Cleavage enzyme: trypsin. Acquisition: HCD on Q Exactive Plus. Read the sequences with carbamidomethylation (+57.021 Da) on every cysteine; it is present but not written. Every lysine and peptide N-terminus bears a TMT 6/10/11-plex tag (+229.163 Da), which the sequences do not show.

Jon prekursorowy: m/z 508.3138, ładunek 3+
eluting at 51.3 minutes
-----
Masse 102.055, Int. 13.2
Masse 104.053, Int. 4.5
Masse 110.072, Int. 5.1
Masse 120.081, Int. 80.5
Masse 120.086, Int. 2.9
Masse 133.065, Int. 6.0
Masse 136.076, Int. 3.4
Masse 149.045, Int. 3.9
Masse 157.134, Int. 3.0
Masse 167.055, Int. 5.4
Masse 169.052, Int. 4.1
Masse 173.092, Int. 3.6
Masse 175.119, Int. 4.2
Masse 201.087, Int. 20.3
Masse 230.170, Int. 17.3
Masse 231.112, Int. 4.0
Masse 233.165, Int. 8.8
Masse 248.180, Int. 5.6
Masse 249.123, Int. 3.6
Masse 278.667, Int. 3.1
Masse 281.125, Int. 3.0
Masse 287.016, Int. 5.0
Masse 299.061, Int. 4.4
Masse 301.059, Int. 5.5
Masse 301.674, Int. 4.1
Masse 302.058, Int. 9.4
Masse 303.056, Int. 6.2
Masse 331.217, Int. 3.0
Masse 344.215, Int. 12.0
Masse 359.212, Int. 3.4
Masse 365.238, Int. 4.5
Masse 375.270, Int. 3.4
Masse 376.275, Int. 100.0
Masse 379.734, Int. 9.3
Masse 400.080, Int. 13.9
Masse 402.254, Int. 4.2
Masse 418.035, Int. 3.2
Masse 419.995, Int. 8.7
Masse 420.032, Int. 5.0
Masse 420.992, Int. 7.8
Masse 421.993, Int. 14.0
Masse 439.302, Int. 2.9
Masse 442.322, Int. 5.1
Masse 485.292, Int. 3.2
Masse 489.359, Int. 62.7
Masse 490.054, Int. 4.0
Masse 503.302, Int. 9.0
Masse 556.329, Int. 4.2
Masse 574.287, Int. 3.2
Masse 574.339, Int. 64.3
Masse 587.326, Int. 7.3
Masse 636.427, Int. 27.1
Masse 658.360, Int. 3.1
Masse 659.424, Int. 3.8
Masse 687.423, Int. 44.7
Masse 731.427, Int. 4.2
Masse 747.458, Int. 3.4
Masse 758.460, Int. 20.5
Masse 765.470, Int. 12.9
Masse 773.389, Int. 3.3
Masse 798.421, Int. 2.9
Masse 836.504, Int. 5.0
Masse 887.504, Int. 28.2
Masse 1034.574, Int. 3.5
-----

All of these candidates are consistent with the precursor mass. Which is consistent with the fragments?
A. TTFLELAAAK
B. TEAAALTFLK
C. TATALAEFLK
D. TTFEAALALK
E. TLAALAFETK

The answer is C. Count of matched b and y ions: 2 for A, 6 for B, 13 for C, 4 for D and 2 for E.

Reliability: almost certain, 99%
Annotated peaks: 376.275: y1+; 120.081: immonium F; 574.339: b4+; 489.359: y2+; 687.423: b5+; 887.504: b7+; 636.427: y3+; 758.460: b6+; 201.087: internal-AE; 230.170: tag ion; 102.055: immonium E; 765.470: y4+; 503.302: b3+; 836.504: y5+; 556.329: b4-H2O+; 402.254: b2+; 659.424: a5+; 173.092: internal-AT; 1034.574: b8+; 747.458: y4-H2O+; 485.292: b3-H2O+; 331.217: b1+